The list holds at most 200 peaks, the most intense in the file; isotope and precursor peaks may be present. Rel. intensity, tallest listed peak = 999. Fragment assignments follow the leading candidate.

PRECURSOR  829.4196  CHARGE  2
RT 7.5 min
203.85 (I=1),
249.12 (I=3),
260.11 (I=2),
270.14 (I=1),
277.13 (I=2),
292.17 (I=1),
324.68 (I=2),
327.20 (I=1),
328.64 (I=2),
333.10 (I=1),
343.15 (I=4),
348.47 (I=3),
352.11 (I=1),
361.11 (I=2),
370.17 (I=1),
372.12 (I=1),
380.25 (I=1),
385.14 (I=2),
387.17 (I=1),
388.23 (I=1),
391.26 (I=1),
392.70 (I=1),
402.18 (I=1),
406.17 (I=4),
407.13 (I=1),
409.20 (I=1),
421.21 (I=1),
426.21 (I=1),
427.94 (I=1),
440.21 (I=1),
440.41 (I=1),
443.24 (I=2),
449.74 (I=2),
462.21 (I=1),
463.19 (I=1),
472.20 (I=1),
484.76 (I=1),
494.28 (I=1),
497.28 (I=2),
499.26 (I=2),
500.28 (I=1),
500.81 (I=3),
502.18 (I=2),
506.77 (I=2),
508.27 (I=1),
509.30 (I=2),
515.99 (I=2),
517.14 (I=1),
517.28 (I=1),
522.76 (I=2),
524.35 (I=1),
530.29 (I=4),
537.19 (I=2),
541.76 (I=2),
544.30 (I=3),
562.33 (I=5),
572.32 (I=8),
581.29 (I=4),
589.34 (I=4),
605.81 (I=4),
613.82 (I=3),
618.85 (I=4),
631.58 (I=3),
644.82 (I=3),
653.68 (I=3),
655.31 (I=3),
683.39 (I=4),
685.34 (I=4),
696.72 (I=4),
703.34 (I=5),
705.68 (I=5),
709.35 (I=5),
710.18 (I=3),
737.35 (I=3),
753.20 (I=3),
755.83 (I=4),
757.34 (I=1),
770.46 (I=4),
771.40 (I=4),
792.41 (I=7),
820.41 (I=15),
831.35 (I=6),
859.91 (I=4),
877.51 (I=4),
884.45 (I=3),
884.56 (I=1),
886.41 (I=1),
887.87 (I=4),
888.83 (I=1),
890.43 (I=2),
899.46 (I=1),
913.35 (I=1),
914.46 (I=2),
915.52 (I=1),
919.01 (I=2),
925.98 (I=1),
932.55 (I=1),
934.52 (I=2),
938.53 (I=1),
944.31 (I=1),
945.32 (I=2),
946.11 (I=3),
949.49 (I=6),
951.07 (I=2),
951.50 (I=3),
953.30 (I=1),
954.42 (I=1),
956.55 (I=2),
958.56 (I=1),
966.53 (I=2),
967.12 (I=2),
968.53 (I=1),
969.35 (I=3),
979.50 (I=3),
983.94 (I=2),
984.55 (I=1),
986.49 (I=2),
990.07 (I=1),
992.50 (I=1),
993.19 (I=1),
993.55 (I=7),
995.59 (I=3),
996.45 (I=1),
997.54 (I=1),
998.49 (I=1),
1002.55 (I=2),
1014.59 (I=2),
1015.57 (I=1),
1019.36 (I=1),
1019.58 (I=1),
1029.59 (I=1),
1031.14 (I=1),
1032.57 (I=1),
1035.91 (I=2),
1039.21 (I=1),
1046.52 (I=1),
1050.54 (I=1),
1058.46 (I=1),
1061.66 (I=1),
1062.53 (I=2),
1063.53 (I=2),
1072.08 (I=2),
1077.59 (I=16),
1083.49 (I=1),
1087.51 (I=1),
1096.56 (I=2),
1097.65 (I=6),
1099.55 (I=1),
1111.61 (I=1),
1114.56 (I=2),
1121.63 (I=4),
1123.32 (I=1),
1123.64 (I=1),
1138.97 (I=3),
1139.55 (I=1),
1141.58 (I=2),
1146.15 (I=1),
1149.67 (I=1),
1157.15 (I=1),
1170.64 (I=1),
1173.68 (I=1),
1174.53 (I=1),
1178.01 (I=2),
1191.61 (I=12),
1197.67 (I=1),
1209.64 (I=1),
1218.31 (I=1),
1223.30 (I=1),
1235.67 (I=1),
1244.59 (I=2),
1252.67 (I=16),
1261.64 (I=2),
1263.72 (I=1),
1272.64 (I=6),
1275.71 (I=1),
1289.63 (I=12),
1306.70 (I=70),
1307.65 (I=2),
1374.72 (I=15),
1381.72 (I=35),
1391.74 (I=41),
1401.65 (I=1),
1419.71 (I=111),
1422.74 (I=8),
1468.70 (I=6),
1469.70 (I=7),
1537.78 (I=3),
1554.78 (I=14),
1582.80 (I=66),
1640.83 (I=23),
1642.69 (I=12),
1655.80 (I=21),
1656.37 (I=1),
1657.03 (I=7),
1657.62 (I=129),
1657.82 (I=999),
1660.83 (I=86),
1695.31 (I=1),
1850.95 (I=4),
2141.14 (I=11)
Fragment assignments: 497.28 y8(2+) | 530.29 b8-H2O(2+) | 537.19 b4 | 644.82 b10-H2O(2+) | 709.35 y6 | 820.41 prec-H2O(2+) | 949.49 b7 | 993.55 y8 | 1077.59 b8 | 1121.63 y9 | 1191.61 b9 | 1235.67 y10-NH3 | 1252.67 y10 | 1289.63 b10-NH3 | 1381.72 y11 | 1391.74 a11 | 1419.71 b11 | 1582.80 b12 | 1657.82 prec
Best match: FEEMKRKKNDIYG (99%)
Molecular formula: C73H116N20O22S
Bonds covered: 9 of 12
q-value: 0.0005
From protein: Rab GDP dissociation inhibitor beta (Gdi2, Q61598)
Protein positions: 431-443
Protein's organism: Mus musculus
Observed mass: 1656.825 Da

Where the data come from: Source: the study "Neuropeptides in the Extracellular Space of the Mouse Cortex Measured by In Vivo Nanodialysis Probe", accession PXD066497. Organism: Mus musculus. These peptides were analyzed without prior protease digestion. Instrument used: timsTOF Pro.